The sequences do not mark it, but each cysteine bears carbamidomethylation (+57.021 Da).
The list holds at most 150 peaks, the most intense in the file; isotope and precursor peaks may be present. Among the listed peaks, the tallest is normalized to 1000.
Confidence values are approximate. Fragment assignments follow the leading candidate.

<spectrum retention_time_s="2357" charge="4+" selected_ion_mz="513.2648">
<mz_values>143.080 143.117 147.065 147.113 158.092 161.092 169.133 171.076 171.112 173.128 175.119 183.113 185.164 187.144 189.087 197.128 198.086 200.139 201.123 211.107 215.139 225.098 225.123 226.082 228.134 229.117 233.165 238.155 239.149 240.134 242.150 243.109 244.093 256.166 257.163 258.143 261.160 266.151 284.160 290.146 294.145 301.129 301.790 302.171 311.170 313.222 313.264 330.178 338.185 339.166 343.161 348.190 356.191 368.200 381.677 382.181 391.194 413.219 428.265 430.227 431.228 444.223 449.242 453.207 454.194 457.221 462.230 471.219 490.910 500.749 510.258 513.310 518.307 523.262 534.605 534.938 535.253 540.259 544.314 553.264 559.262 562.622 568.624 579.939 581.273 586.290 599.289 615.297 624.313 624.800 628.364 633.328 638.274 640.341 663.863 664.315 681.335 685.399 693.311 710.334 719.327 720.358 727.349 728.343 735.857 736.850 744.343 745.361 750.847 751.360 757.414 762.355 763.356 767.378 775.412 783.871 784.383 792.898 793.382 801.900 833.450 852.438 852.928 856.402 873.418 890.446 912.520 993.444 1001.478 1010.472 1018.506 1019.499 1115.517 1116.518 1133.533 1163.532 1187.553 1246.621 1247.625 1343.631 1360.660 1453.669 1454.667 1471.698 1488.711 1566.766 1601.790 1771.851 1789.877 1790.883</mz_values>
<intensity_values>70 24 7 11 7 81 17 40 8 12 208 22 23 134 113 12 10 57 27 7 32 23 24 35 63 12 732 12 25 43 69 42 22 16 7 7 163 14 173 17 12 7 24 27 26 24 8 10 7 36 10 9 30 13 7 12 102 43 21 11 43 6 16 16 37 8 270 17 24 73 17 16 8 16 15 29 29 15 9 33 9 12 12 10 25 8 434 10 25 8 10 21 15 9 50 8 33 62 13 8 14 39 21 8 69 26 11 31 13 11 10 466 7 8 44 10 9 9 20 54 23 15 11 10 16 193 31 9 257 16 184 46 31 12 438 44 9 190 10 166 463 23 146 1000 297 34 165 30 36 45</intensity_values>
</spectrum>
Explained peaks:
mz,ion
175.12,y1 +R
290.15,y2 +D
391.19,y3 +T
462.23,y4 +A
599.29,y5 +H
762.36,y6 +Y
381.68,y6^2
890.45,y7 +K
1018.51,y8 +Q
1133.53,y9 +D
1246.62,y10 +L
1360.66,y11 +N
1488.71,y12 +Q
1601.79,y13 +I
534.61,y13^3
1789.88,y15 +ST
261.16,b2 +FL
348.19,b3 +S
449.24,b4 +T
158.09,y1-NH3
444.22,y4-H2O
744.34,y6-H2O
873.42,y7-NH3
1001.48,y8-NH3
500.75,y8-H2O^2
1115.52,y9-H2O
615.30,y10-NH3^2
1343.63,y11-NH3
1471.70,y12-NH3
735.86,y12-H2O^2
792.90,y13-NH3^2
330.18,b3-H2O
431.23,b4-H2O
544.31,b5-H2O
233.17,a2
161.09,int ST-CO
171.08,int ST-H2O
173.13,int LS-CO
183.11,int LS-H2O
187.14,int TI-CO
189.09,int ST
197.13,int TI-H2O
200.14,int NL-CO
201.12,int LS
215.14,int TI
228.13,int NL
229.12,int LD
242.15,int IQ
243.11,int QN
244.09,int DQ
257.16,int QK
284.16,int LST-H2O
301.13,int YH
302.17,int LST
343.16,int NLD
356.19,int IQN
430.23,int STIQ
471.22,int QNLD
535.25,int DQKY
763.36,y6+i
1116.52,y9-H2O+i
1247.63,y10+i
1790.88,y15+i
Suggested sequence: FLSTIQNLDQKYHATDR (0.99)
Modified residues: none | Formula: C90H140N26O29 | Backbone bonds with an ion: 15 of 16 | Measured neutral mass: 2049.030 Da

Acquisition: Species of origin: Sordaria macrospora. Recorded for this sample: strain: R19027 (wild type); genotype: wild type; genome: PRJNA391581; material: mycelium; time: 7 days; medium: BMM liquid medium; method: trypsin digestion, pH 8. Peptides were produced with trypsin as the protease.